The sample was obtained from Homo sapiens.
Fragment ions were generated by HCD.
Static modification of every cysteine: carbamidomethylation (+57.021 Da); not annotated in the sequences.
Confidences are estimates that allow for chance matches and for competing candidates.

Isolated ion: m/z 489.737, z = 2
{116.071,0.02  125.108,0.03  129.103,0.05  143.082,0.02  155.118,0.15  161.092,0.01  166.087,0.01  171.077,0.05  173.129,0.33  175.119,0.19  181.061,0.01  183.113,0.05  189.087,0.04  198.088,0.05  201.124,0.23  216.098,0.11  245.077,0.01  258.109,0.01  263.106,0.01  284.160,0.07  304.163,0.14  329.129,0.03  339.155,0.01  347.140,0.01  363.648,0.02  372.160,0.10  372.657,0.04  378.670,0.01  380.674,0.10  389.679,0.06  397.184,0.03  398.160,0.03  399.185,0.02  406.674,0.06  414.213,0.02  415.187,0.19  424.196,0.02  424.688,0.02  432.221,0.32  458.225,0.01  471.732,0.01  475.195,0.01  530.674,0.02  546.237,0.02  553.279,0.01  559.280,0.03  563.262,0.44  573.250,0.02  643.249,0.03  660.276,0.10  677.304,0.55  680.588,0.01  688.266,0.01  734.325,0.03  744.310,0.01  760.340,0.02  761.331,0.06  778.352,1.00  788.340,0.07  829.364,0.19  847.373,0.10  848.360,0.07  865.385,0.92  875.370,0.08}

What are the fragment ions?
y6 778.352, y7 865.385, y5 677.304, y4 563.262, a2 173.129, y3 432.221, b2 201.124, y1 175.119, y2 304.163, int(TN) 216.098, y6-H2O^2+ 380.674, y7-H2O 847.373, y5-NH3 660.276, y7-NH3 848.360, b3-H2O 284.160, y6-NH3 761.331, y6^2+ 389.679, b2-H2O 183.113, int(TN-H2O) 198.088, int(ST-H2O) 171.077, int(ST) 189.087, int(TNM-H2O) 329.129, b4-NH3 399.185, y6-H2O 760.340, y4-NH3 546.237, y3-H2O 414.213, y5^2+ 339.155, int(ST-CO) 161.092, int(QE) 258.109, int(TNM) 347.140, int(TNMQ) 475.195

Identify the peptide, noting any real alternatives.
LSTNMQER
Assignment confidence: 99%
Also possible: -

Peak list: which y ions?
y1, y2, y3, y4, y5, y6 and y7.